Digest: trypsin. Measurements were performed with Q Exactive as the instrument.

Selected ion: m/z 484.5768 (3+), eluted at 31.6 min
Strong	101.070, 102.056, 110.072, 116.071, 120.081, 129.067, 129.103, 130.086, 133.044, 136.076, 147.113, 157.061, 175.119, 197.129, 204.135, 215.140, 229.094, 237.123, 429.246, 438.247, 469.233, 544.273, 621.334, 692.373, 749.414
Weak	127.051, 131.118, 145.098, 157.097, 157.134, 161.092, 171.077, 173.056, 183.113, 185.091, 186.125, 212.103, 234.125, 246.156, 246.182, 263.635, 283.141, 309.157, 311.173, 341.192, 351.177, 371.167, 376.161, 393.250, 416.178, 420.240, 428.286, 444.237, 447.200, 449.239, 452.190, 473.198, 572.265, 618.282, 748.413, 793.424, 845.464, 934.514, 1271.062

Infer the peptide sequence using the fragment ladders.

Precursor at m/z 484.5768 and 3+, hence neutral mass 1450.709 Da.

The y ions, taken from the C-terminus, build up from water plus a proton (19.018):
y1 147.113: +128.095 = K
y2 246.182: +99.069 = V
y3 393.250: +147.068 = F
y5 621.334: +228.084 = a gap, perhaps M + P, or N + N
y6 692.373: +71.039 = A
y7 793.424: +101.051 = T
From the last y ion to the whole peptide (MH+): 658.29 = a gap of unknown composition

The b ions, taken from the N-terminus, build up from a proton (1.007):
b2 173.056: +172.049 = a gap, perhaps D + G
b4 416.178: +243.122 = a gap, perhaps D + K, or R + S
b5 473.198: +57.020 = G
b6 572.265: +99.067 = V

Given the precursor mass, the b ion at 572.265 and the y ion at 793.424 break bonds that are 87.03 apart: S

The steps fix [gap 172.049][gap 243.122]GVSTA[gap 228.084]FVK, where a mass stands for residues that they leave open.

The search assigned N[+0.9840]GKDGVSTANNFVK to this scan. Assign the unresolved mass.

172.049: N[+0.9840]G, 172.048 by calculation
243.122: KD, 243.122 by calculation
228.084: NN, 228.086 by calculation
The peptide's calculated mass is 1450.705 Da.

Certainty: 0.98
Identified fragments: immonium F (120.081), y1-H2O (129.103), y1-NH3 (130.086), y1 (147.113), b2 (173.056), y3(2+) (197.129), y2 (246.182), b3-H2O (283.141), y5(2+) (311.173), internal NNF (376.161), y3 (393.250), b4 (416.178), internal ANNF (447.200), b5 (473.198), a6 (544.273), b6 (572.265), y5 (621.334), y6 (692.373), y7 (793.424)